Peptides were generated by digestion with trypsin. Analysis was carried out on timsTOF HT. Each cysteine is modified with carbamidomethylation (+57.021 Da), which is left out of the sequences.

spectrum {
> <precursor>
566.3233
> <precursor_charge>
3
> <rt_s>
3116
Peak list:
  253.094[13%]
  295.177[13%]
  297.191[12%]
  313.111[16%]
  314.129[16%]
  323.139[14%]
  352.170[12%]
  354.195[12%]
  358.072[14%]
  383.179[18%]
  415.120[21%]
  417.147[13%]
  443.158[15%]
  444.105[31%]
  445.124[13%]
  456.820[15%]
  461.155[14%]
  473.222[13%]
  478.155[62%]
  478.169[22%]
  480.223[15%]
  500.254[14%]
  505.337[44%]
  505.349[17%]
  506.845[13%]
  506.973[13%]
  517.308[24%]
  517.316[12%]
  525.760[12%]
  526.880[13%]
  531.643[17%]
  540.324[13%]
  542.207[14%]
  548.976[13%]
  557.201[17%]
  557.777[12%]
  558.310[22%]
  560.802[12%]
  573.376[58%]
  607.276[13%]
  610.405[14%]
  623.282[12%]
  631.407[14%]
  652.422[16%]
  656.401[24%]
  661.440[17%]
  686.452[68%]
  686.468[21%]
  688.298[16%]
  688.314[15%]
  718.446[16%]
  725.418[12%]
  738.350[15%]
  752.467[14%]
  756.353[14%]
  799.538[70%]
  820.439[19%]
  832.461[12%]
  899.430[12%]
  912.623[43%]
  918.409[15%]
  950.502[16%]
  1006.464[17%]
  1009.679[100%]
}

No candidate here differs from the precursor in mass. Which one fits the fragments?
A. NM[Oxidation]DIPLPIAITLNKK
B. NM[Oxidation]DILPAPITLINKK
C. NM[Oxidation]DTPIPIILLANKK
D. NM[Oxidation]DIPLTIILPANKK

C, that is, NM[Oxidation]DTPIPIILLANKK.

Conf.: very strong
Fragment assignments:
y5 573.376
y6 +L 686.452
y7 +I 799.538
y8 +I 912.623
y8^2 456.820
y9 +P 1009.679
y9^2 505.337
y11^2 +PI 610.405
y13^2 +DT 718.446
b4 478.155
b6 +PI 688.298
y12-NH3^2 652.422
b3-CH4SO 313.111
b5-H2O 557.201